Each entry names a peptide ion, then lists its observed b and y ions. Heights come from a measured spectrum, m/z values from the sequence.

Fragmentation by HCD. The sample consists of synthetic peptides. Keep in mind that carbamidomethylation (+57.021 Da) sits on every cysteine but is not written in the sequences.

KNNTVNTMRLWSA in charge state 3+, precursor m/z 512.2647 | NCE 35
177.0870:1000 [y2], 243.1452:156 [b2], 357.1881:147 [b3],
458.2358:623 [b4], 530.2719:416 [b9^2+], 557.3042:281 [b5],
586.8138:167 [b10^2+], 632.3515:377 [y5], 671.3471:211 [b6],
679.8535:131 [b11^2+], 723.3695:56 [b12^2+], 763.3920:372 [y6],
864.4396:332 [y7], 978.4825:619 [y8]

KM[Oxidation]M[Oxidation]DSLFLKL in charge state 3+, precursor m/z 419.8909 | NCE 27
132.1019:460 [y1], 260.1969:670 [y2], 260.6783:209 [y4^2+],
313.1196:185 [b5^2+], 373.2809:319 [y3], 520.3494:1000 [y4],
538.2000:157 [b4], 625.2320:609 [b5], 633.4334:115 [y5],
738.3161:201 [b6]

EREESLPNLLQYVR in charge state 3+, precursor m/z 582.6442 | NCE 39
175.1190:374 [y1], 274.1874:131 [y2], 286.1510:69 [b2],
415.1936:41 [b3], 437.2507:334 [y3], 478.2276:13 [b8^2+],
501.7902:24 [y8^2+], 534.7697:49 [b9^2+], 544.2361:240 [b4],
565.3093:1000 [y4], 631.2682:616 [b5], 678.3933:758 [y5],
744.3522:795 [b6], 791.4774:312 [y6], 905.5203:339 [y7],
955.4479:644 [b8], 1002.5731:234 [y8], 1068.5320:107 [b9]

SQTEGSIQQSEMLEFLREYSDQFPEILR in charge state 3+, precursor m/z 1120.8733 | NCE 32
175.1190:211 [y1], 216.0979:1000 [b2], 288.2030:44 [y2],
317.1456:290 [b3], 401.2871:102 [y3], 446.1881:77 [b4],
503.2096:51 [b5], 530.3297:13 [y4], 590.2416:59 [b6],
627.3824:157 [y5], 703.3257:38 [b7], 774.4509:53 [y6],
776.8914:73 [y12^2+], 831.3843:22 [b8], 833.4334:42 [y13^2+],
902.5094:421 [y7], 906.9676:149 [y14^2+], 959.4429:15 [b9],
971.4889:92 [y15^2+], 1017.5364:25 [y8], 1028.0309:72 [y16^2+],
1093.5511:88 [y17^2+], 1104.5684:45 [y9], 1158.0725:58 [y18^2+],
1201.5885:192 [y19^2+], 1265.6178:189 [y20^2+], 1267.6317:74 [y10],
1329.6471:232 [y21^2+], 1386.1891:124 [y22^2+], 1396.6743:23 [y11],
1429.7051:76 [y23^2+], 1458.2158:165 [y24^2+], 1522.7372:59 [y25^2+],
1573.2610:72 [y26^2+]

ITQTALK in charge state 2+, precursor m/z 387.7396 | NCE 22
147.1128:118 [y1], 215.1390:441 [b2], 260.1969:53 [y2],
280.6738:28 [y5^2+], 331.1976:142 [y6^2+], 331.2340:32 [y3],
432.2816:163 [y4], 444.2453:7 [b4], 560.3402:620 [y5],
661.3879:1000 [y6]

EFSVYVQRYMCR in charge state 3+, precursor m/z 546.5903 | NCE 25
175.1190:6 [y1], 277.1183:27 [b2], 393.1809:21 [y5^2+],
457.2102:102 [y6^2+], 506.7444:252 [y7^2+], 588.2761:1000 [y8^2+],
629.2534:6 [y4], 637.8102:142 [y9^2+], 681.3263:529 [y10^2+],
754.8605:26 [y11^2+]

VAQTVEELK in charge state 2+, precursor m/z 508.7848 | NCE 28
147.1128:406 [y1], 171.1128:786 [b2], 260.1969:271 [y2],
299.1714:270 [b3], 389.2395:125 [y3], 400.2191:71 [b4],
423.7320:352 [y7^2+], 459.2505:132 [y8^2+], 499.2875:105 [b5],
518.2820:302 [y4], 617.3505:313 [y5], 718.3981:1000 [y6],
757.3727:71 [b7], 846.4567:850 [y7], 917.4938:576 [y8]

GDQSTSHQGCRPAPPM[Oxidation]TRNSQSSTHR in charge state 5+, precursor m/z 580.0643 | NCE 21
173.0557:287 [b2], 175.1190:170 [y1], 207.1164:151 [y3^2+],
301.1143:166 [b3], 413.2256:535 [y3], 500.2576:447 [y4],
505.5758:247 [y13^3+], 587.2896:1000 [y5], 691.7969:785 [b13^2+],
709.3337:302 [y12^2+], 727.9886:224 [b20^3+], 770.6748:543 [b21^3+]

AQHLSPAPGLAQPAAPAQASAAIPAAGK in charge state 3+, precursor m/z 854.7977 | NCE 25
147.1128:13 [y1], 200.1030:94 [b2], 204.1343:70 [y2],
275.1714:55 [y3], 337.1619:54 [b3], 346.2085:21 [y4],
401.7140:15 [b8^2+], 430.2247:107 [b9^2+], 443.2613:1000 [y5],
450.2459:113 [b4], 486.7667:364 [b10^2+], 492.7773:36 [y11^2+],
522.2853:369 [b11^2+], 528.2958:9 [y12^2+], 537.2780:189 [b5],
556.3453:123 [y6], 576.8222:904 [y13^2+], 586.3146:401 [b12^2+],
612.3408:250 [y14^2+], 627.3824:135 [y7], 634.3307:17 [b6],
634.8409:96 [b13^2+], 647.8593:6 [y15^2+], 670.3595:229 [b14^2+],
696.3857:789 [y16^2+], 698.4196:106 [y8], 705.3679:373 [b7],
705.8781:435 [b15^2+], 754.4044:28 [b16^2+], 760.4150:43 [y17^2+],
785.4516:227 [y9], 789.9230:35 [b17^2+], 795.9335:5 [y18^2+],
802.4206:8 [b8], 852.4756:7 [y19^2+], 853.9523:38 [b18^2+],
856.4887:184 [y10], 859.4421:93 [b9], 889.4708:76 [b19^2+],
929.5127:55 [y21^2+], 932.9869:11 [b20^2+], 968.5054:23 [b21^2+],
972.5261:122 [b10], 984.5472:76 [y11], 1004.0240:90 [b22^2+],
1013.5576:19 [y23^2+], 1043.5632:181 [b11], 1055.5844:53 [y12],
1057.0736:6 [y24^2+], 1060.5660:63 [b23^2+], 1144.6110:10 [b25^2+],
1152.6372:754 [y13], 1171.6218:493 [b12], 1223.6743:101 [y14],
1294.7114:34 [y15], 1339.7117:59 [b14], 1391.7642:312 [y16],
1410.7488:247 [b15], 1519.8228:9 [y17], 1578.8387:10 [b17]

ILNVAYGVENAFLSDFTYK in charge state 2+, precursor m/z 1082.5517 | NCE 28
147.1128:90 [y1], 227.1754:254 [b2], 310.1761:129 [y2],
341.2183:1000 [b3], 411.2238:122 [y3], 440.2867:338 [b4],
511.3239:396 [b5], 558.2922:195 [y4], 673.3192:146 [y5],
731.4086:152 [b7], 760.3512:503 [y6], 830.4771:176 [b8],
873.4352:324 [y7], 959.5197:74 [b9], 1020.5037:334 [y8],
1073.5626:98 [b10], 1091.5408:178 [y9], 1205.5837:290 [y10],
1334.6263:639 [y11], 1433.6947:225 [y12], 1490.7162:977 [y13],
1653.7795:698 [y14], 1724.8167:419 [y15]

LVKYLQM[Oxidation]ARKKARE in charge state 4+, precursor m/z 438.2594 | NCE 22
148.0604:7 [y1], 213.1598:84 [b2], 252.1505:7 [y4^2+],
286.8471:2 [y7^3+], 309.2047:3 [b5^2+], 335.8589:4 [y8^3+],
341.2547:2 [b3], 373.2340:14 [b6^2+], 375.1987:8 [y3],
378.5451:12 [y9^3+], 394.2485:5 [y6^2+], 416.2398:16 [y10^3+],
416.5813:11 [b10^3+], 429.7670:39 [y7^2+], 446.7517:5 [b7^2+],
459.2796:16 [b11^3+], 470.5942:80 [y11^3+], 482.9586:2 [b12^3+],
503.2847:106 [y8^2+], 503.2936:106 [y4], 513.2925:1000 [y12^3+],
546.3154:472 [y13^3+], 560.3208:3 [b9^2+], 567.3140:34 [y9^2+],
617.4021:4 [b5], 623.8561:15 [y10^2+], 624.3683:13 [b10^2+],
705.3878:60 [y11^2+]

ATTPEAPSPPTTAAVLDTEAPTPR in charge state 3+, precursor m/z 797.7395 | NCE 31
175.1190:202 [y1], 272.1717:292 [y2], 371.1925:132 [b4],
470.2722:574 [y4], 541.3093:869 [y5], 670.3519:268 [y6],
771.3995:582 [y7], 818.9307:642 [y16^2+], 852.4098:92 [b9],
886.4265:1000 [y8], 949.4625:104 [b10], 999.5106:988 [y9],
1098.5790:441 [y10], 1169.6161:262 [y11]

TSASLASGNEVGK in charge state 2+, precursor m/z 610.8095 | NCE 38
147.1128:344 [y1], 189.0870:402 [b2], 204.1343:684 [y2],
260.1241:88 [b3], 303.2027:337 [y3], 347.1561:179 [b4],
432.2453:120 [y4], 546.2882:156 [y5], 603.3097:362 [y6],
690.3417:746 [y7], 761.3788:1000 [y8], 874.4629:264 [y9],
961.4949:234 [y10]